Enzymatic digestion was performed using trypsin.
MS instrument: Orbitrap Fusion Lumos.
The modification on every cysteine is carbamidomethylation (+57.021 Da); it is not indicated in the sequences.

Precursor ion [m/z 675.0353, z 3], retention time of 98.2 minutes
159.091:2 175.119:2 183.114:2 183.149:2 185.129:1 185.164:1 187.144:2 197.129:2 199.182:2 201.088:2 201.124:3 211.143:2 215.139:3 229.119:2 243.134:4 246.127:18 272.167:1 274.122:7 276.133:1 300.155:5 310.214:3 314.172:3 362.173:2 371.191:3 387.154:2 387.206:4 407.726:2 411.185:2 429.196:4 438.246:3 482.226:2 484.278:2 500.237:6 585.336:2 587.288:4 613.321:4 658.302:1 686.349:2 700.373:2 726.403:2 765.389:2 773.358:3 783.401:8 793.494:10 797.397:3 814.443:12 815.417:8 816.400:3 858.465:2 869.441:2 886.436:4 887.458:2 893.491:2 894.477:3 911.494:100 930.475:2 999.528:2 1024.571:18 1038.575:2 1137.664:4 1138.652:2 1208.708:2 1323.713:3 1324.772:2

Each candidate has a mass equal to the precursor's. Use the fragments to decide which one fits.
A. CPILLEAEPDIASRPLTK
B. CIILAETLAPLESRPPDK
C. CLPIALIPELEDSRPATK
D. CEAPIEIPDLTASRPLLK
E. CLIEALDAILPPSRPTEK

Option E, CLIEALDAILPPSRPTEK. The matched b and y ions number 1 for A, 5 for B, 1 for C, 1 for D and 13 for E.

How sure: very strong
Assigned peaks: 911.494: y8, 246.127: a2, 1024.571: y9, 814.443: y7, 274.122: b2, 300.155: int(ALD), 886.436: b8, 1137.664: y10, 243.134: int(IE), 387.206: b3, 429.196: int(EALD), 587.288: b5, 314.172: int(IEA), 371.191: int(ALDA), 894.477: y8-17, 215.139: int(IE-28), 438.246: int(PPSR), 797.397: b7-18, 1323.713: y12, 183.149: int(LP-28), 893.491: y8-18, 407.726: y7(2+), 700.373: b6, 1208.708: y11, 211.143: int(LP), 930.475: b17-17(2+), 999.528: b9, 229.119: y4-17(2+), 201.088: int(EA), 185.129: int(AL)